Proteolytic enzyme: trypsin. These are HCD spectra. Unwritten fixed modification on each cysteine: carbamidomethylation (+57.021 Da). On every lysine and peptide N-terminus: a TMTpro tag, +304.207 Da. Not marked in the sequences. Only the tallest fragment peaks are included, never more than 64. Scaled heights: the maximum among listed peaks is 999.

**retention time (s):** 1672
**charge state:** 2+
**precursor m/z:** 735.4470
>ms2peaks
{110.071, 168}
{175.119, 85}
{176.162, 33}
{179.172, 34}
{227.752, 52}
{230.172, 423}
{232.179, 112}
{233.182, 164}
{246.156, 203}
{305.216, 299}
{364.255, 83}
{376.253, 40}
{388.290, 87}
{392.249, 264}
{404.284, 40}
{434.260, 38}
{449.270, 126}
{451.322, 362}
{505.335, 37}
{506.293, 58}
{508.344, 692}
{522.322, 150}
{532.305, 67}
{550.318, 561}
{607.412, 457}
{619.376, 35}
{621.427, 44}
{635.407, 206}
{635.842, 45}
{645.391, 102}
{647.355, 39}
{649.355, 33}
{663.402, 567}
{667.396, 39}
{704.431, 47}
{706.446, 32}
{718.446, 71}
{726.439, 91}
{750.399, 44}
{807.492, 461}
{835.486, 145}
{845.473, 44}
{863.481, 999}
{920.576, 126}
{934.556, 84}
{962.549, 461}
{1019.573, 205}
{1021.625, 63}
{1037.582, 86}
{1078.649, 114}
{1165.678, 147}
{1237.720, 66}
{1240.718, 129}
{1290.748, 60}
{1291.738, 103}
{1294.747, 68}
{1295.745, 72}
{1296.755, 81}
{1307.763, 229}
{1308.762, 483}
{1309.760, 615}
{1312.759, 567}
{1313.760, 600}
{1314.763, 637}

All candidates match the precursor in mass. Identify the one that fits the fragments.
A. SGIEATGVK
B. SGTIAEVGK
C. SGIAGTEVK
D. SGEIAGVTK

Answer B: SGTIAEVGK. Counting the matched b and y ions gives 8 for A, 14 for B, 6 for C and 6 for D.

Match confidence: firm, 99%
Assignments: {"451.322": "y1", "508.344": "y2", "607.412": "y3", "807.492": "y5", "920.576": "y6", "1021.625": "y7", "1078.649": "y8", "392.249": "b1", "449.270": "b2", "550.318": "b3", "663.402": "b4", "863.481": "b6", "962.549": "b7", "1019.573": "b8", "718.446": "y4-H2O", "532.305": "b3-H2O", "645.391": "b4-H2O", "845.473": "b6-H2O", "364.255": "a1", "522.322": "a3", "635.407": "a4", "835.486": "a6", "934.556": "a7", "726.439": "parent-H2O²⁺", "305.216": "whole tag"}